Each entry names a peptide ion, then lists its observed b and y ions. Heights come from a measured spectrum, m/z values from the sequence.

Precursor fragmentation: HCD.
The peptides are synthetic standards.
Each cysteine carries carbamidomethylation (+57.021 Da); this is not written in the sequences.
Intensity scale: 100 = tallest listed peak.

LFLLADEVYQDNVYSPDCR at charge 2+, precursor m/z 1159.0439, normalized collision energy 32
175.119 5 y1+
261.160 72 b2+
335.150 100 y2+
374.244 56 b3+
487.328 4 b4+
547.229 73 y4+
558.365 4 b5+
634.261 64 y5+
797.325 51 y6+
802.435 6 b7+
896.393 12 y7+
1010.436 30 y8+
1125.463 31 y9+
1253.521 20 y10+
1416.585 40 y11+
1515.653 12 y12+
1644.696 4 y13+

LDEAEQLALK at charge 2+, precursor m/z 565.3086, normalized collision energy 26
147.113 20 y1+
229.118 88 b2+
260.197 18 y2+
331.234 21 y3+
358.161 27 b3+
429.198 11 b4+
444.318 14 y4+
451.253 6 y8++
508.767 4 y9++
558.241 4 b5+
572.377 23 y5+
686.299 4 b6+
701.419 54 y6+
772.456 70 y7+
799.383 3 b7+
870.420 8 b8+
901.499 100 y8+
983.504 4 b9+
1016.526 78 y9+

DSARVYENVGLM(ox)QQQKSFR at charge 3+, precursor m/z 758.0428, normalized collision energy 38
175.119 100 y1+
203.066 9 b2+
322.187 18 y2+
409.219 46 y3+
430.204 16 b4+
468.215 12 b8++
517.749 9 b9++
529.273 13 b5+
534.766 7 y8++
537.314 34 y4+
665.373 49 y5+
692.336 23 b6+
793.432 49 y6+
821.379 54 b7+
921.490 38 y7+
935.422 98 b8+
1034.490 15 b9+
1068.526 7 y8+
1091.512 58 b10+
1204.596 13 b11+

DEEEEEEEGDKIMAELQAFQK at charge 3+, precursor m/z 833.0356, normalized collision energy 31
147.113 33 y1+
245.077 100 b2+
247.142 7 y4++
275.171 11 y2+
374.119 39 b3+
422.240 38 y3+
493.277 37 y4+
503.162 9 b4+
621.336 14 y5+
734.420 33 y6+
804.409 14 y14++
863.462 33 y7+
868.930 10 y15++
933.451 13 y16++
934.499 72 y8+
997.972 13 y17++
1062.494 60 y18++
1065.540 62 y9+
1127.015 41 y19++
1178.624 24 y10+
1432.560 10 b12+

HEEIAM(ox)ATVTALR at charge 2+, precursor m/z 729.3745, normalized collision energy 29
175.119 21 y1+
267.109 100 b2+
359.240 6 y3+
396.151 42 b3+
460.288 8 y4+
475.260 4 y9++
509.235 32 b4+
559.356 8 y5+
580.273 19 b5+
660.404 13 y6+
727.308 6 b6+
731.441 23 y7+
798.345 4 b7+
878.476 17 y8+
949.514 34 y9+
1062.598 19 y10+
1191.640 42 y11+
1320.683 15 y12+

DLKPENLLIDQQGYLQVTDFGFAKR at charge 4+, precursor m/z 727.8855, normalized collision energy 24
175.119 4 y1+
229.118 9 b2+
349.179 4 b6++
357.213 3 b3+
363.208 2 y6++
374.251 2 y3+
405.721 23 b7++
462.263 24 b8++
471.246 2 y8++
518.805 7 b9++
520.780 4 y9++
543.951 3 y14+++
576.319 4 b10++
578.341 3 y5+
583.309 2 b5+
584.809 6 y10++
586.637 6 y15+++
624.979 5 y16+++
640.348 3 b11++
641.351 14 y11++
662.674 15 y17+++
697.352 31 b6+
700.369 4 y18+++
704.378 8 b12++
722.883 12 y12++
725.409 11 y6+
732.888 2 b13++
751.394 97 y13++
810.436 77 b7+
815.423 41 y14++
840.436 3 y7+
851.443 3 y22+++
879.452 27 y15++
894.141 2 y23+++
923.520 56 b8+
936.966 100 y16++
941.484 8 y8+
993.508 77 y17++
1036.604 12 b9+
1040.552 5 y9+
1050.050 9 y18++
1151.631 5 b10+
1168.611 4 y10+
1279.689 2 b11+
1281.695 3 y11+
1501.780 2 y13+

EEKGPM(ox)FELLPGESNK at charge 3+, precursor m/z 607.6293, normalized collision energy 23
259.092 2 b2+
316.156 54 y6++
348.188 1 y3+
372.698 7 y7++
482.708 9 b8++
534.252 4 y5+
539.250 20 b9++
595.792 14 b10++
631.305 100 y6+
688.297 2 b6+
744.389 10 y7+
781.898 2 y14++
857.473 7 y8+
964.408 3 b8+
1077.492 6 b9+
1190.576 4 b10+

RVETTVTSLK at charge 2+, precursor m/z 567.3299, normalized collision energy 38
147.113 100 y1+
260.197 31 y2+
343.695 4 b6++
347.229 20 y3+
385.219 31 b3+
394.219 10 b7++
448.277 15 y4+
486.267 13 b4+
494.277 5 b9++
587.315 77 b5+
686.383 58 b6+
787.431 28 b7+
874.463 89 b8+
987.547 21 b9+